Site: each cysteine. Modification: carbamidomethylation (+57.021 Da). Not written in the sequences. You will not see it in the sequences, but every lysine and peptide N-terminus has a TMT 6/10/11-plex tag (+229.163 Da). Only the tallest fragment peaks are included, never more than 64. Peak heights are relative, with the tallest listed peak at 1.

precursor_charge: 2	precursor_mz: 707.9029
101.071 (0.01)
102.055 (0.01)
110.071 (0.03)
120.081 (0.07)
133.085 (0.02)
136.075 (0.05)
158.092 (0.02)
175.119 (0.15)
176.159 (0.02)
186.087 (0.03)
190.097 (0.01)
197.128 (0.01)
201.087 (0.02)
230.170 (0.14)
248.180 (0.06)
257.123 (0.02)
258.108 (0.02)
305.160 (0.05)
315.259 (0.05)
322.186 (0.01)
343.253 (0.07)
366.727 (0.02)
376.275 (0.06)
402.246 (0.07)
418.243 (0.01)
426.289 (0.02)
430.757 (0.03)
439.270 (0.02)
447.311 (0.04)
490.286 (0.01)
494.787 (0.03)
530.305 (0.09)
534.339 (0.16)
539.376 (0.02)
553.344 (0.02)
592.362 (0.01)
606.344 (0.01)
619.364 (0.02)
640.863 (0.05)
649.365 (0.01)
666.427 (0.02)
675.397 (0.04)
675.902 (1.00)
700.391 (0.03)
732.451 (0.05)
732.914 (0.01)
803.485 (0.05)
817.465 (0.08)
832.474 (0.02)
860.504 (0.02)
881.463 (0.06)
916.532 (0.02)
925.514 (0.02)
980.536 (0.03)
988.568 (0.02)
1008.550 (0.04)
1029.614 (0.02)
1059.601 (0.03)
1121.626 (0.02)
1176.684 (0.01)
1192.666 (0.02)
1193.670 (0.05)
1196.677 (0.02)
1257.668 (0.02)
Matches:
* LM[Oxidation]LYDVIFR | confident
Modifications: oxidation on M2
Monoisotopic mass: 1413.7893 Da
Mass error: +1.4 ppm
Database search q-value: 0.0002
Observed mass: 1413.791 Da
Residues whose order the peaks leave open: L3-Y4
Peak assignments: 120.081 [immonium F]; 136.075 [immonium Y]; 158.092 [y1-NH3]; 175.119 [y1]; 230.170 [intact tag]; 305.160 [y2-NH3]; 315.259 [a1]; 322.186 [y2]; 343.253 [b1]; 418.243 [y3-NH3]; 426.289 [b2-CH4SO]; 490.286 [b2]; 534.339 [y4]; 539.376 [b3-CH4SO]; 649.365 [y5]; 675.902 [precursor-CH4SO 2+]; 817.465 [b5-CH4SO]; 881.463 [b5]; 916.532 [b6-CH4SO]; 925.514 [y7]; 980.536 [b6]; 1008.550 [y8-CH4SO]; 1029.614 [b7-CH4SO]; 1176.684 [b8-CH4SO]

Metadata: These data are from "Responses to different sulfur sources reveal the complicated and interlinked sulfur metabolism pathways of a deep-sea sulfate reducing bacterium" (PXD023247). Organism of origin: Oceanidesulfovibrio marinus. Recorded for this sample: run type: fraction series; strain: CS1; material: cells. Peptides were produced with trypsin as the protease. MS2 spectra: HCD, acquired on Q Exactive Plus.